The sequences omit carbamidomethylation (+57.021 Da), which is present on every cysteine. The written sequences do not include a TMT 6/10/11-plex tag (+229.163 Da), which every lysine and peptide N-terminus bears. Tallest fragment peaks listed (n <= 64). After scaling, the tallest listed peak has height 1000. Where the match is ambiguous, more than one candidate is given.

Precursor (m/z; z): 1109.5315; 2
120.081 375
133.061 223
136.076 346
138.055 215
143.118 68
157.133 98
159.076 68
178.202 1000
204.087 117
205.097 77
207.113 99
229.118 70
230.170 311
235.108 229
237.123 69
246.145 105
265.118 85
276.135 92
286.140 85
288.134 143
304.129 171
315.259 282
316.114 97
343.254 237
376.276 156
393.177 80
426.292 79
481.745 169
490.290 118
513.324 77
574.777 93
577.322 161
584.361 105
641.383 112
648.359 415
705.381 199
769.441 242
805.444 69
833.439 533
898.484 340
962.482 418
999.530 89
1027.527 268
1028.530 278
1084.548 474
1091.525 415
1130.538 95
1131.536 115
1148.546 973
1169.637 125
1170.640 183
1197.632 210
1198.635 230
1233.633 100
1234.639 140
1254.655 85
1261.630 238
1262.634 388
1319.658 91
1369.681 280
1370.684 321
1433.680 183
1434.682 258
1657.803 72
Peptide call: IM[Oxidation]SAGQEEGIGDFGTYALN [secure, 99%]
Mods: oxidation on M2; Chemical formula: C93[13C]4H149N22[15N]O34S; Mass error: +1.0 ppm; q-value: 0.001; Protein match: Dimethylglycine dehydrogenase, mitochondrial (Dmgdh, Q9DBT9); Organism: Mus musculus; Observed mass: 2217.048 Da; Termini: one end was not made by the enzyme; Order not fixed by the main ion series: G11-D12, F13-A17
Peaks accounted for:
* 133.061 = y1
* 246.145 = y2
* 343.254 = b1
* 490.290 = b2
* 577.322 = b3
* 648.359 = b4
* 705.381 = b5
* 833.439 = b6
* 962.482 = b7
* 1091.525 = b8
* 1148.546 = b9
* 1261.630 = b10
* 1433.680 = b12
* 229.118 = y2-17
* 426.292 = b2-64
* 513.324 = b3-64
* 584.361 = b4-64
* 641.383 = b5-64
* 769.441 = b6-64
* 898.484 = b7-64
* 1027.527 = b8-64
* 1084.548 = b9-64
* 1130.538 = b9-18
* 1197.632 = b10-64
* 1254.655 = b11-64
* 1369.681 = b12-64
* 315.259 = a1
* 805.444 = a6
* 1233.633 = a10
* 159.076 = internal-SA
* 205.097 = internal-FG
* 207.113 = internal-YA-28
* 235.108 = internal-YA
* 237.123 = internal-TY-28
* 265.118 = internal-TY
* 286.140 = internal-IGD
* 316.114 = internal-EEG
* 393.177 = internal-GTYA
* 120.081 = F immonium
* 136.076 = Y immonium
* 230.170 = tag ion
* 1028.530 = b8-64 M+1
* 1131.536 = b9-18 M+1
* 1198.635 = b10-64 M+1
* 1234.639 = a10 M+1
* 1370.684 = b12-64 M+1
* 1434.682 = b12 M+1

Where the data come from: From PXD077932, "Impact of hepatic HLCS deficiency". Species of origin: Mus musculus. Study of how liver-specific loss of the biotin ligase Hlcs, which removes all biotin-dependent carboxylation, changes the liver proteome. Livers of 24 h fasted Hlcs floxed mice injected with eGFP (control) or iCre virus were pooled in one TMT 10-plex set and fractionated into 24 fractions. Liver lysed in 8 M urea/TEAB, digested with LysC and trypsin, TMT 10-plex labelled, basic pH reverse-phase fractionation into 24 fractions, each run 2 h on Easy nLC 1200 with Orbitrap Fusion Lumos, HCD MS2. Sample conditions: run type: fraction series; material: liver; genotype: Hlcs floxed; time: 24 h fasted; tmt mix: eGFP-injected control and iCre-injected Hlcs liver knockout; fraction: 16. The protease used was trypsin. Measured on Orbitrap Fusion Lumos (HCD).